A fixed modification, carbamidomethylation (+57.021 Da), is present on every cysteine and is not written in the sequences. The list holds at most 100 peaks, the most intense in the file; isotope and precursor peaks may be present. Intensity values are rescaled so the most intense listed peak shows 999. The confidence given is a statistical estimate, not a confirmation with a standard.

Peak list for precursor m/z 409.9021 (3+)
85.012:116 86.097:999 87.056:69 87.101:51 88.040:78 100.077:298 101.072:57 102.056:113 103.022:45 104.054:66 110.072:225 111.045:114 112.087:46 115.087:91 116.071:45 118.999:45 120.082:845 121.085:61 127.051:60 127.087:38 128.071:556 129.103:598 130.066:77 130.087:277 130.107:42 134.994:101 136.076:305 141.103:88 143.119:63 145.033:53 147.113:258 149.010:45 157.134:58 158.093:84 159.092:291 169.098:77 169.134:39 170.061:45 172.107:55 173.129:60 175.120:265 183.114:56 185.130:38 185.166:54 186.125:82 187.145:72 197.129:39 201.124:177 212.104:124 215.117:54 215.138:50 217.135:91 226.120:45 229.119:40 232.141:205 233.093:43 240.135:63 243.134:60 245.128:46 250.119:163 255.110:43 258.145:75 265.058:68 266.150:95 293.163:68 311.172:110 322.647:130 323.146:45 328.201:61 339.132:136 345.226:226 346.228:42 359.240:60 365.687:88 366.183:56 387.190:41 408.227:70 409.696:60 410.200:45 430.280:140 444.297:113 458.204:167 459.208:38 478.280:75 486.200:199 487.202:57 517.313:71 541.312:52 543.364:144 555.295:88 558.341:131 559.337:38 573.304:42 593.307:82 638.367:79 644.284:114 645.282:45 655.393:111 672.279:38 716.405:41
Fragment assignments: 86.097 imm. L/I, 120.082 imm. F, 175.120 y1, 345.226 y3, 232.141 y2, 558.341 y5, 102.056 a1, 444.297 y4, 655.393 y6, 311.172 b3-H2O, 555.295 b5-H2O, 158.093 y1-NH3, 638.367 y6-NH3, 258.145 b2, 408.227 b4-H2O, 87.056 imm. N, 240.135 b2-H2O, 121.085 imm. F M+1, 328.201 y6++, 215.117 y2-NH3, 541.312 y5-NH3, 87.101 imm. L/I M+1, 112.087 imm. R-NH3, 573.304 b5, 346.228 y3 M+1
Best candidate: EKAPFPNVLGR
Estimated probability: 0.99
Lower-ranked matches: n/a
Theoretical neutral mass: 1226.6772 Da; Bond coverage: 7 of 10; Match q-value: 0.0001; Source protein: Putative NAD(P) oxidoreductase, FAD-containing subunit (KsCSTR_46790, Q1PW50); Protein positions: 138-148; Precursor neutral mass: 1226.684 Da

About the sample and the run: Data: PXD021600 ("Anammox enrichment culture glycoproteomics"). Organisms in this study: Candidatus Kuenenia stuttgartensis and Candidatus Brocadia sapporoensis. Experimental condition: material: enrichment culture biomass. Protease for the digest: trypsin. Data were collected with HCD fragmentation on Q Exactive.